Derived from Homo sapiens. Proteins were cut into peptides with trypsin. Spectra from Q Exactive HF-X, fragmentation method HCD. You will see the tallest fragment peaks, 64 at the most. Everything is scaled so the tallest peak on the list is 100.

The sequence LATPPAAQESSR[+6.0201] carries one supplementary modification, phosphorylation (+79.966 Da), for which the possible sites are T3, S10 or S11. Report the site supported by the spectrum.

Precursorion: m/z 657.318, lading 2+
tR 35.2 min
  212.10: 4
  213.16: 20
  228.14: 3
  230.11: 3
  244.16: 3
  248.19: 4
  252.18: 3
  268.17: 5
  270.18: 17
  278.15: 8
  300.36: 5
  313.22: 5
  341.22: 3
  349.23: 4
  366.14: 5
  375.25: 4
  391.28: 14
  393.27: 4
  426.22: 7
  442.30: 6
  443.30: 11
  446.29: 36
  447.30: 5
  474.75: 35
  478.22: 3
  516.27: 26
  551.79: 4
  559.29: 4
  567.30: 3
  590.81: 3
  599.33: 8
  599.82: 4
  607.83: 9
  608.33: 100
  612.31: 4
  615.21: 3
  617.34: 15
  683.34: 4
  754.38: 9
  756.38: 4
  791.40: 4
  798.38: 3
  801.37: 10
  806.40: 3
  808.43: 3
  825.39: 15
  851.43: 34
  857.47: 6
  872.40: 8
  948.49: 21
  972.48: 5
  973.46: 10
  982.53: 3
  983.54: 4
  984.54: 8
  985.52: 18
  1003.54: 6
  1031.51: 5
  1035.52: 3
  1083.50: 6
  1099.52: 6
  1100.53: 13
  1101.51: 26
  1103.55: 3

For y9²⁺ at 474.75, y7 at 754.38 and y8 at 851.43, T3 gives a match and placement on S10 gives none. Take y9²⁺ at 474.75, y7 at 754.38 and y8 at 851.43: this evidence fits T3 and not S11. The location is T3: LAT[+79.9663]PPAAQESSR[+6.0201].

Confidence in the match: confident, 99%
Peak annotations: b3 at 366.14 | y8²⁺ at 426.22 | y9²⁺ at 474.75 | y10-H3PO4²⁺ at 516.27 | y11-H3PO4²⁺ at 551.79 | prec-H3PO4²⁺ at 608.33 | y5 at 612.31 | y6 at 683.34 | y7 at 754.38 | y8 at 851.43 | y9 at 948.49 | y10-H3PO4 at 1031.51